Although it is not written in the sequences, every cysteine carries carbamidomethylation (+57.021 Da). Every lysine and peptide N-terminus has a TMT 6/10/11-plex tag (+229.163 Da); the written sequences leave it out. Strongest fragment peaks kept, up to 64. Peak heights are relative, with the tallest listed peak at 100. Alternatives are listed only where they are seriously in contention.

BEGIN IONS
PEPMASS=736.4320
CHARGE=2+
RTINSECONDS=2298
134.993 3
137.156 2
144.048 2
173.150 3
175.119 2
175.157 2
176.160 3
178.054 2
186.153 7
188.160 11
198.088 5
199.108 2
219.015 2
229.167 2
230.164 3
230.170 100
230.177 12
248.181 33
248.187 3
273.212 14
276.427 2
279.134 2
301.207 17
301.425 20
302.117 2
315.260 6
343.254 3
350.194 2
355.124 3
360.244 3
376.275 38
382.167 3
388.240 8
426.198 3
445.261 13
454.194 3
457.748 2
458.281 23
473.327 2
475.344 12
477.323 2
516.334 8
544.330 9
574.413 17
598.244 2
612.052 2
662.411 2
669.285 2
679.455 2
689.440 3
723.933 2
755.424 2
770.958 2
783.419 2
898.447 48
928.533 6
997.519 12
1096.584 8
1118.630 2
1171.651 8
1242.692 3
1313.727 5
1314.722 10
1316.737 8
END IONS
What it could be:
- ASGVE(-h2o)GADVVK: probable
Calculated mass: 1470.8448 Da | Share of listed intensity explained: 61% | Source protein: Hexokinase-1 (Hk1, P17710) | Precursor neutral mass: 1470.849 Da
Peak assignments: intact tag = 230.170 | b8 = 898.447 | y1 = 376.275 | b1 = 301.207 | y3 = 574.413 | a1 = 273.212 | b3 = 445.261 | b9 = 997.519 | y2 = 475.344 | b4 = 544.330 | a4 = 516.334 | b2 = 388.240 | b10 = 1096.584 | y10 = 1171.651 | y7 = 928.533 | E(-h2o)GAD internal = 355.124 | y4 = 689.440 | a2 = 360.244 | a7 = 755.424 | b7 = 783.419

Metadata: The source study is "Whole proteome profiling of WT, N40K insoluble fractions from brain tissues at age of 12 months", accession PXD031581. Organism: Mus musculus. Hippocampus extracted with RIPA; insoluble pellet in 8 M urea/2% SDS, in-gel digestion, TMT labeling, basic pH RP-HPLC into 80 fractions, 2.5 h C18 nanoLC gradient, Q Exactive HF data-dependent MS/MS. Proteins were subjected to digestion with trypsin. Spectra from Q Exactive HF, fragmentation method HCD.